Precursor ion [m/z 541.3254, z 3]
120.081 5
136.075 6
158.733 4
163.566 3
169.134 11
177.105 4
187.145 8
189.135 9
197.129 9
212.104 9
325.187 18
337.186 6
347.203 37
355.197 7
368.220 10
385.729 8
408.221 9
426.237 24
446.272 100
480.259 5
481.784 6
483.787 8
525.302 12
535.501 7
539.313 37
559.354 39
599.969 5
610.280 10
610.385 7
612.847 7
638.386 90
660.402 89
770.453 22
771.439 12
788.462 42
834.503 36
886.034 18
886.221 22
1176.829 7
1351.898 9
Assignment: VPGSIALPVQTLVSAR[Methyl] (secure)
Chemical formula: C73H128N20O21
Mass error: -1.2 ppm
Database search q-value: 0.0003
Measured neutral mass: 1620.954 Da
Annotation:
m/z 169.134: a2
m/z 189.135: y1
m/z 197.129: b2
m/z 325.187: internal-PVQ
m/z 347.203: y3
m/z 355.197: internal-PGSI
m/z 385.729: y7-18(2+)
m/z 426.237: internal-PVQT
m/z 446.272: y4
m/z 483.787: y9-18(2+)
m/z 525.302: b6
m/z 559.354: y5
m/z 638.386: b7
m/z 660.402: y6
m/z 770.453: y7-18
m/z 771.439: y7-17
m/z 788.462: y7
m/z 834.503: b9

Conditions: Species: Homo sapiens. Digested with trypsin. Fragmentation was carried out by HCD.